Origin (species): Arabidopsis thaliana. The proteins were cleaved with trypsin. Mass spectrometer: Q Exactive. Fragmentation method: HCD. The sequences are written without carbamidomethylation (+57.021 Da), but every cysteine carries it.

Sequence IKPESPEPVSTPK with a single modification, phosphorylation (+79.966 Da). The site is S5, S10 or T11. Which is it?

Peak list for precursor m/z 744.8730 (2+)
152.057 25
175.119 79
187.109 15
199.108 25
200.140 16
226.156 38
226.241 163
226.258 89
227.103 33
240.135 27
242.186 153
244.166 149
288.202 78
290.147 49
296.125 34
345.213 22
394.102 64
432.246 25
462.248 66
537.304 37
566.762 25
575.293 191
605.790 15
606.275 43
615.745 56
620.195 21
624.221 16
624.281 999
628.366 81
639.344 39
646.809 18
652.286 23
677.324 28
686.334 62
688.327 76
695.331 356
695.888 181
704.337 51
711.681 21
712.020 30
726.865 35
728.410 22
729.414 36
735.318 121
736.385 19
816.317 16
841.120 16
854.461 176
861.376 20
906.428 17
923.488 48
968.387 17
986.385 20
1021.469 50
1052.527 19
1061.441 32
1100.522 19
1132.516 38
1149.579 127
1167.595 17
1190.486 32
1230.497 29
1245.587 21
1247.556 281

The modification lies on S5, hence IKPES[Phospho]PEPVSTPK. Placement on S5 fits y4 at 432.246, y6 at 628.366 and y8 at 854.461; placement on S10 does not. S5, not T11, is consistent with y4 at 432.246, y6 at 628.366 and y8 at 854.461.

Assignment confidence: 0.99
Fragment ions:
  187.109 internal VS
  199.108 internal TP
  226.156 y2-H2O
  227.103 internal PE
  242.186 b2
  244.166 y2
  345.213 y3
  394.102 internal PES[Phospho]
  432.246 y4
  462.248 y9-H3PO4²⁺
  537.304 b5-H3PO4
  575.293 y11-H3PO4²⁺
  620.195 internal PES[Phospho]PE
  624.281 y11²⁺
  628.366 y6
  639.344 y12-H3PO4²⁺
  688.327 y12²⁺
  695.888 prec-H3PO4²⁺
  854.461 y8
  861.376 b7
  923.488 y9-H3PO4
  1021.469 y9
  1052.527 y10-H3PO4
  1149.579 y11-H3PO4
  1245.587 b11
  1247.556 y11